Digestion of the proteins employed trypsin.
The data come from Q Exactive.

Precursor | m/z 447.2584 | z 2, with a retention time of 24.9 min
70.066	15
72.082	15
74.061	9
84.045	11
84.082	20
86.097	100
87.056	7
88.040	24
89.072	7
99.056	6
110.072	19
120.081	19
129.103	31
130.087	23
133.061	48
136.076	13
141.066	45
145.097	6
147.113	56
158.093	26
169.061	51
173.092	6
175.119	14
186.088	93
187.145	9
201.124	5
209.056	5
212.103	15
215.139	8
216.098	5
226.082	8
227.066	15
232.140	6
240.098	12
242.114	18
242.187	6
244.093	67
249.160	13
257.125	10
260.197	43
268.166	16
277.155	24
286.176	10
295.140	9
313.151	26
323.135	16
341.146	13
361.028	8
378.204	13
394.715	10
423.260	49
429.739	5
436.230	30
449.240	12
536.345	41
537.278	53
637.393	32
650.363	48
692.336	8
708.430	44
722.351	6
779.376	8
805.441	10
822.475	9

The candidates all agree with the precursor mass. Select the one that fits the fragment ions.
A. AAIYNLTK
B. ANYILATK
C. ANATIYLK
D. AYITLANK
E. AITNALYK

C, sequence ANATIYLK. In terms of matched b and y ions, the counts are 2 for A, 4 for B, 9 for C, 3 for D and 4 for E.

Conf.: 99%
Fragment matches:
- y1, 147.113
- y2, 260.197
- y3, 423.260
- y4, 536.345
- y5, 637.393
- y6, 708.430
- y7, 822.475
- b2, 186.088
- b3, 257.125
- y1-H2O, 129.103
- y1-NH3, 130.087
- y2-H2O, 242.187
- y7-NH3, 805.441
- b2-NH3, 169.061
- b3-NH3, 240.098
- b4-NH3, 341.146
- a2, 158.093
- internal-AT-CO, 145.097
- internal-AT, 173.092
- internal-TI-CO, 187.145
- internal-TI, 215.139
- internal-IY-CO, 249.160
- internal-ATI-H2O, 268.166
- internal-IY, 277.155
- internal-ATI, 286.176
- internal-TIY, 378.204
- internal-ATIY, 449.240
- T immonium, 74.061
- K-NH3 immonium, 84.082
- L/I immonium, 86.097
- N immonium, 87.056
- Y immonium, 136.076